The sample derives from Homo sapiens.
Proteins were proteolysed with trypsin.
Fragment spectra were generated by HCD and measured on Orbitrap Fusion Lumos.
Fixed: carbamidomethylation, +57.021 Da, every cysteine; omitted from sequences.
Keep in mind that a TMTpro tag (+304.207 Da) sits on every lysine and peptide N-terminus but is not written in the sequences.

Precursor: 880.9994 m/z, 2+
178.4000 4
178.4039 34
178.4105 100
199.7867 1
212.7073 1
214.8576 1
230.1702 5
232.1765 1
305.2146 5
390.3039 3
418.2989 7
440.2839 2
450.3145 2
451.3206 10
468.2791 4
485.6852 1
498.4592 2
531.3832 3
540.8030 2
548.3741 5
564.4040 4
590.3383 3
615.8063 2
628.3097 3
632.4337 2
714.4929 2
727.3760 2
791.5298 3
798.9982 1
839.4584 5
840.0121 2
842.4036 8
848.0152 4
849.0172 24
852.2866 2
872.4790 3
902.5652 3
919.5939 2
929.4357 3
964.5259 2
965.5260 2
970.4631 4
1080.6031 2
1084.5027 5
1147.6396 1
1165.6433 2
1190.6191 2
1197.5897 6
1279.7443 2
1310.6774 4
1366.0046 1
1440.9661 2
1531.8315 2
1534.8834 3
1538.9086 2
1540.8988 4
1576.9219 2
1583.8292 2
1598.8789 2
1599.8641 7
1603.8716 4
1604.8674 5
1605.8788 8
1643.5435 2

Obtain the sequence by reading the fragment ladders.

Since the precursor at m/z 880.9994 has charge 2+, its neutral mass is 1759.984 Da.

y ions: C-terminus first, starting mass water plus a proton (19.018):
y1 451.3206: +432.3028 = K(+304.21)
y2 564.4040: +113.0834 = L/I
y4 791.5298: +227.1258 = a gap (could be A + R, or L/I + N, or Q + V, in either order)
y5 919.5939: +128.0641 = Q
Spacing between the final y ion and MH+: 841.40 = a gap, left open

Start at 1.007 (a proton) and follow the b series from the N-terminus:
b1 468.2791: +467.2718 = Y with the terminal +304.21
b2 628.3097: +160.0306 = C(+57.02)
b3 727.3760: +99.0663 = V
b4 842.4036: +115.0276 = D
b5 970.4631: +128.0595 = Q
b6 1084.5027: +114.0396 = N
b7 1197.5897: +113.0870 = L/I
b8 1310.6774: +113.0877 = L/I
Subtract the last b ion from the whole peptide (MH+, less water): 432.30 = K(+304.21)

Record: peptide YCVDQNLLK, matched; mass 1759.979 Da, calculated. Note that the steps do not separate L from I.

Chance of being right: 99%
Annotation: whole tag 305.2146, a1 440.2839, y1 451.3206, b1 468.2791, y2 564.4040, b2 628.3097, b3 727.3760, y4 791.5298, b4 842.4036, parent-NH3++ 872.4790, y5-NH3 902.5652, y5 919.5939, b5 970.4631, b6 1084.5027, b7 1197.5897, b8 1310.6774